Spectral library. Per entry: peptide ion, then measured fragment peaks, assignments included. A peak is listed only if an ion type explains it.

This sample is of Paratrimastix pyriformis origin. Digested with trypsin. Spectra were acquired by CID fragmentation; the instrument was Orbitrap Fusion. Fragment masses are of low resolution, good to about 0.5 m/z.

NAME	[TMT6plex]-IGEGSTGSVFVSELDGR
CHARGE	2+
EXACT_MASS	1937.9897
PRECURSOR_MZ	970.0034
mz;INTENSITY;Annotation
315.3;8;a1
343.2;10;b1
400.2;10;b2
529.4;24;b3
676.3;21;y6
775.4;11;y7
904.5;7;y8-18
918.6;13;b8
922.5;19;y8
960.9;32;prec-18^2
999.6;12;b9-18
1017.6;18;b9
1018.7;7;b9 iso1
1021.8;14;y9
1164.6;24;b10
1165.7;24;y11
1263.8;26;b11
1266.7;10;y12
1350.8;11;b12
1353.7;9;y13
1410.9;51;y14
1480.0;21;b13
1593.0;6;b14
1596.9;48;y16
1597.8;8;y16 iso1
1690.0;6;b15-18
1708.0;100;b15
1708.9;9;b15 iso1
1765.0;8;b16
$$$$
Confidence: very strong, 99%

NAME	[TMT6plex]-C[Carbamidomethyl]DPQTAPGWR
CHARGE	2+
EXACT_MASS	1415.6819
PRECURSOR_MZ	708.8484
mz;INTENSITY;Annotation
343.3;2;y2-18
362.3;2;a1
390.3;5;b1
498.3;7;y4-17
505.2;83;b2
515.3;8;y4
516.3;2;y4 iso1
585.2;2;b3-17
586.2;3;y5
699.9;8;prec-18^2
831.4;3;b5
884.3;3;b6-18
885.2;1;b6-18 iso1
902.4;10;b6
912.5;100;y8
1242.6;3;b9
$$$$
Confidence: very strong, 99%

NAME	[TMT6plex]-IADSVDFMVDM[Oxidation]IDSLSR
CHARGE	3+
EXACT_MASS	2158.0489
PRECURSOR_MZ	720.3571
mz;INTENSITY;Annotation
262.2;42;y2
462.3;49;y4
463.3;19;y4 iso1
526.4;37;y9^2
555.3;55;b8^2
577.3;91;y5
578.4;25;y5 iso1
595.3;14;b9-18^2
604.4;100;b9^2
690.3;40;y6
691.2;18;y6 iso1
792.1;49;b12^2
830.6;40;b6
831.7;26;b6 iso1
849.8;33;b13^2
893.0;15;b14^2
952.6;88;y8
953.5;41;y8 iso1
977.5;42;b7
993.0;24;b16^2
1051.4;19;y9
1052.3;13;y9 iso1
1108.6;29;b8
1207.7;16;b9
$$$$
Confidence: very strong, 99%

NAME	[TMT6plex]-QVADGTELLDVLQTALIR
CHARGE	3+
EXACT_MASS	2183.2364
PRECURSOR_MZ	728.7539
mz;INTENSITY;Annotation
401.4;34;y3
402.4;8;y3 iso1
472.3;13;y4
473.3;4;y4 iso1
515.1;3;y9^2
522.4;20;b8^2
528.2;9;b3
573.3;17;y5
574.4;4;y5 iso1
579.1;24;b9^2
636.5;21;b10^2
643.5;4;b4
685.9;34;b11^2
701.7;25;y6
742.2;9;b12^2
796.6;5;y7-18
797.5;2;y7-18 iso1
814.5;12;y7
815.4;8;y7 iso1
857.3;40;b14^2
883.8;100;b15-18^2
913.7;3;y8
930.5;7;b7
931.6;4;b7 iso1
949.5;40;b16^2
1005.9;52;b17^2
1028.6;6;y9
1029.7;3;y9 iso1
1156.7;3;b9
$$$$
Confidence: very strong, 99%

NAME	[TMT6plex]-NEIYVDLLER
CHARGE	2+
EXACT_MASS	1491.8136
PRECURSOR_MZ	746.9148
mz;INTENSITY;Annotation
287.2;3;y2-17
316.2;2;a1
344.3;8;b1
400.2;2;y3-17
445.3;7;a2
473.2;24;b2
513.2;3;y4-17
530.3;90;y4
531.5;5;y4 iso1
558.3;3;a3
586.3;25;b3
587.4;2;b3 iso1
627.4;4;y5-18
645.3;4;y5
738.2;29;prec-18^2
848.5;11;b5
907.5;18;y7
946.5;2;b6-17
963.6;100;b6
1020.6;18;y8
1021.5;3;y8 iso1
1076.6;14;b7
1149.8;9;y9
1189.9;9;b8
1318.9;18;b9
$$$$
Confidence: very strong, 99%

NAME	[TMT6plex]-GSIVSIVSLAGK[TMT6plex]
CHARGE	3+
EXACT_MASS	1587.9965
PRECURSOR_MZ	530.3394
mz;INTENSITY;Annotation
376.3;8;y1
384.7;6;b6-18^2
433.3;58;y2
443.3;7;b7^2
477.8;15;b8-18^2
486.9;6;b8^2
504.4;22;y3
505.3;3;y3 iso1
578.9;100;b10^2
607.4;12;b11^2
673.3;3;b5
786.5;3;b6
$$$$
Confidence: very strong, 99%